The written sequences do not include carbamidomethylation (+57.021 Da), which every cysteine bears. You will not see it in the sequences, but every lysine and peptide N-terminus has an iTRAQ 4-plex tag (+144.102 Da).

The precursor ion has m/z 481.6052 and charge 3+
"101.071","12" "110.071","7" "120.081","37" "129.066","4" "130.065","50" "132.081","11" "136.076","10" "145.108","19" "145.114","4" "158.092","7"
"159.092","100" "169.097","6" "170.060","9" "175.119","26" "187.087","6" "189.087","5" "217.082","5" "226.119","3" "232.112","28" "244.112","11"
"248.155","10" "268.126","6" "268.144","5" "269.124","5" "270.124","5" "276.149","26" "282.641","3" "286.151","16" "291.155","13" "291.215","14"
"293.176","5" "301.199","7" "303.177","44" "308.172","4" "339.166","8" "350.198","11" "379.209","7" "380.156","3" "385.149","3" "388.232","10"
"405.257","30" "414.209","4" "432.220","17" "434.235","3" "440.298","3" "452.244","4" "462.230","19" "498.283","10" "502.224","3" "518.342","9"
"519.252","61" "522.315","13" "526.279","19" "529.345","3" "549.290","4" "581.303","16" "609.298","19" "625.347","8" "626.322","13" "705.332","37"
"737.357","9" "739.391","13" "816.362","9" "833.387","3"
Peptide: YAFVNWINK, 0.99
PTMs: only the fixed ones; Formula: C65[13C]6H103N15[15N]2O15; Monoisotopic mass: 1441.7962 Da; Explained intensity: 32%; Backbone bonds with an ion: 8 of 8; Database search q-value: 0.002; Observed mass: 1441.794 Da
Ion assignments:
120.081	Imm-F
136.076	Imm-Y
145.108	cleaved tag
159.092	Imm-W
291.215	y1
308.172	b1
379.209	b2
388.232	y2-NH3
405.257	y2
498.283	a3
518.342	y3
526.279	b3
625.347	b4
739.391	b5

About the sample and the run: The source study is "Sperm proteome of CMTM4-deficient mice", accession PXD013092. Species: Mus musculus. Sample conditions: material: sperm; itraq mix: Cmtm4 knockout and wild type. Digestion enzyme: trypsin. Instrument: Q Exactive.